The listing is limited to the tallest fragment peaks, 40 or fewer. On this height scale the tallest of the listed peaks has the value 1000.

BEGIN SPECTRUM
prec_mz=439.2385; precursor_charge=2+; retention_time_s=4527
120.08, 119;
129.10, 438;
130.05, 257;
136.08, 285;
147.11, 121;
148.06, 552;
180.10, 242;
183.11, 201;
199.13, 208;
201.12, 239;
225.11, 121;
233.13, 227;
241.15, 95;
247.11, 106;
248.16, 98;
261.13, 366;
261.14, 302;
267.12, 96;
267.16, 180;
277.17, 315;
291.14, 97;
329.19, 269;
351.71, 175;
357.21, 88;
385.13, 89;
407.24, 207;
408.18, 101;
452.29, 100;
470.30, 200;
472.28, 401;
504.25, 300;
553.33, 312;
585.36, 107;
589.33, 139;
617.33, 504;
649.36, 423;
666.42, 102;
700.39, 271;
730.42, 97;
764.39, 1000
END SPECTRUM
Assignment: IDKLM[Oxidation]IE
Probability: 99%
Also possible: nothing close
Formula: C38H68N8O13S
Calculated mass: 876.4627 Da
Precursor error: -0.2 ppm
Intensity explained: 62%
Bonds covered: 6 of 6
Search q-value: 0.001
From protein: Alpha-enolase (ENO1, P06733)
Position in protein: 90-96
Taxon: Homo sapiens
Termini: one end was not made by the enzyme
Order not fixed by the main ion series: none
Annotated peaks: y1-H2O+ 130.05, y1+ 148.06, a2+ 201.12, int(LM[Oxidation]-CO) 233.13, int(LM[Oxidation]) 261.13, y2+ 261.14, b3+ 357.21, precursor-CH4SO++ 407.24, y3+ 408.18, b4-H2O+ 452.29, b4+ 470.30, int(DKLM[Oxidation]) 504.25, b5-CH4SO+ 553.33, y5-CH4SO+ 585.36, a5+ 589.33, b5+ 617.33, y5+ 649.36, b6-CH4SO+ 666.42, y6-CH4SO+ 700.39, b6+ 730.42, y6+ 764.39

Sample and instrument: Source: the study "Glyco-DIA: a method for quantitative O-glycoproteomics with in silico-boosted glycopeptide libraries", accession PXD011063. This one is from Homo sapiens. Enzyme used for proteolysis: trypsin. Instrument: Orbitrap Fusion (fragmentation by HCD).